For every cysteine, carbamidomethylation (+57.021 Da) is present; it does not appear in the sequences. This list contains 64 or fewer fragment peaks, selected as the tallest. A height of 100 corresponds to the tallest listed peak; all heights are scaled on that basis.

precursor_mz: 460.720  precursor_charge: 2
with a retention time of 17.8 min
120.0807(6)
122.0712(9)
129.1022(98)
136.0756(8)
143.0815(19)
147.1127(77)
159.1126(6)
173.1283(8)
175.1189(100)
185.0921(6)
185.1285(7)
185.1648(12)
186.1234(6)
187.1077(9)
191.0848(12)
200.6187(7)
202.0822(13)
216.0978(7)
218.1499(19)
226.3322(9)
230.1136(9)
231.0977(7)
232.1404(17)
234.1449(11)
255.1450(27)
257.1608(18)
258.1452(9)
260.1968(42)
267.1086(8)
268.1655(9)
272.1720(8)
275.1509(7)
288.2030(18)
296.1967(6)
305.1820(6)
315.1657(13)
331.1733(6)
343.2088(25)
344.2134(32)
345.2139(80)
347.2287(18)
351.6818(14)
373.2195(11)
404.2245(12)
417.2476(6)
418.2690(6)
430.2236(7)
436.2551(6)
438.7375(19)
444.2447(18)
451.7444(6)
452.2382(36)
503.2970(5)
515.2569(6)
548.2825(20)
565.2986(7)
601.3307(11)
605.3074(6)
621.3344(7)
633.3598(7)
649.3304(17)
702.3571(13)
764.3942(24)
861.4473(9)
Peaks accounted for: y1 at 147.11, y2 at 218.15, y4 at 436.26, y5 at 565.30, y6 at 702.36, y6 2+ at 351.68, y1-H2O at 129.10, a2 at 191.08, immonium F at 120.08
Rank 1: SMHEFAAK, probability 90%
Modifications: none
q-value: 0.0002
From protein: Phospholipid hydroperoxide glutathione peroxidase (Gpx4, P36970)
Protein positions: 40-47
Precursor neutral mass: 919.425 Da
Order not shown by the fragments: S1-M2, F5-A6
Probably co-isolated: RYVETPR/2 at m/z 460.75, with y1 at 175.12, y2 at 272.17, y3 at 373.22, b4 at 548.28, y5 at 601.33, b5 at 649.33, y6 at 764.39

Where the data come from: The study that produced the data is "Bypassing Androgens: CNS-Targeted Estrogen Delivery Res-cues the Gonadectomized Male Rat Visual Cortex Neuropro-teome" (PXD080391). The specimen is from Rattus norvegicus. Protein digestion was performed with trypsin. The mass spectrometer used for acquisition was Orbitrap Exploris 480.